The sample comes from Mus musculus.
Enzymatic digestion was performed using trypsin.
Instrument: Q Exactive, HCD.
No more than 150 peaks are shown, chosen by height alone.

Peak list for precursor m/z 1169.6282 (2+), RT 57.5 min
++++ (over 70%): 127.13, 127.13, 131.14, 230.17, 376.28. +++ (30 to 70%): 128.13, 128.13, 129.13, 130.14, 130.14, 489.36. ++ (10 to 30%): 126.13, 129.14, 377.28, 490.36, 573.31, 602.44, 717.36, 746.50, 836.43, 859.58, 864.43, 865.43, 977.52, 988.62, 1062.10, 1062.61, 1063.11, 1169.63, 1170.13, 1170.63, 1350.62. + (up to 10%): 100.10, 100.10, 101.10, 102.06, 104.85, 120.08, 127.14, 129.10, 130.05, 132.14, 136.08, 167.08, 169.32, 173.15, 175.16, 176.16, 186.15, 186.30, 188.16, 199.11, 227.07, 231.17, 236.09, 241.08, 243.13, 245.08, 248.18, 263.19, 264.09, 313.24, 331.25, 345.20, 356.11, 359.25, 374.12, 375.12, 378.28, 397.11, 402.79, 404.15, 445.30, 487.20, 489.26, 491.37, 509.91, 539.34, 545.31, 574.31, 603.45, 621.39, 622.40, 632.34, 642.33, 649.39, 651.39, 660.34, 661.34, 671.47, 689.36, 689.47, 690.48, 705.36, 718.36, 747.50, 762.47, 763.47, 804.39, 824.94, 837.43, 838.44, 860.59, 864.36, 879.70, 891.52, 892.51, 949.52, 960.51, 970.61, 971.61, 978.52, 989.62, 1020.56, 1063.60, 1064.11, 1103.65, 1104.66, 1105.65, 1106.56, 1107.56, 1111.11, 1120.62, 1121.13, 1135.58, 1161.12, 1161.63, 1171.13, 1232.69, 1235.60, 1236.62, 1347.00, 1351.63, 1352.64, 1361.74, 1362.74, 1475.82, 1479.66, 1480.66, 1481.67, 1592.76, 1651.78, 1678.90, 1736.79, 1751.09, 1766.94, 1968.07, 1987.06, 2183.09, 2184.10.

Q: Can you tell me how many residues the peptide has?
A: The peptide has 16 residues.

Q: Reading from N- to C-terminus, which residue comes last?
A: Lysine (K).

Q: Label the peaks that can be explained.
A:
376.28: y1
489.36: y2
602.44: y3
689.47: y4
746.50: y5
859.58: y6
988.62: y7
1103.65: y8
1232.69: y9
1361.74: y10
1678.90: y13
345.20: b1
573.31: b2
660.34: b3
717.36: b4
864.43: b5
977.52: b6
1106.56: b7
1235.60: b8
1350.62: b9
1479.66: b10
1592.76: b11
1736.79: b13
359.25: y1-NH3
671.47: y4-H2O
970.61: y7-H2O
642.33: b3-H2O
545.31: a2
632.34: a3
689.36: a4
836.43: a5
949.52: a6
1161.12: precursor-NH3++
1169.63: precursor++
227.07: int ED-H2O
243.13: int IE
245.08: int ED
356.11: int EED-H2O
374.12: int EED
487.20: int IEED
102.06: immonium E
120.08: immonium F
230.17: cleaved tag
126.13: reporter
127.13: reporter
127.13: reporter
127.14: reporter
128.13: reporter
128.13: reporter
129.13: reporter
129.14: reporter
130.14: reporter
130.14: reporter
131.14: reporter
132.14: reporter iso1
231.17: cleaved tag iso1
377.28: y1 iso1
378.28: y1 iso2
490.36: y2 iso1
491.37: y2 iso2
574.31: b2 iso1
603.45: y3 iso1
661.34: b3 iso1
690.48: y4 iso1
718.36: b4 iso1
747.50: y5 iso1
837.43: a5 iso1
838.44: a5 iso2
860.59: y6 iso1
865.43: b5 iso1
971.61: y7-H2O iso1
978.52: b6 iso1
989.62: y7 iso1
1104.66: y8 iso1
1107.56: b7 iso1
1161.63: precursor-NH3++ iso1
1170.13: precursor++ iso1
1170.63: precursor++ iso2
1171.13: precursor++ iso3
1236.62: b8 iso1
1351.63: b9 iso1
1352.64: b9 iso2
1362.74: y10 iso1
1480.66: b10 iso1
1481.67: b10 iso2

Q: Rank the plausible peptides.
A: {"[+229.1629]-DK[+100.0160]SGFIEEDELGSILK[+229.1629]": "probable, 90%"}

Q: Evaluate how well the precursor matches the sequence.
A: By calculation the m/z is 1169.6251, which means an error of +2.6 ppm.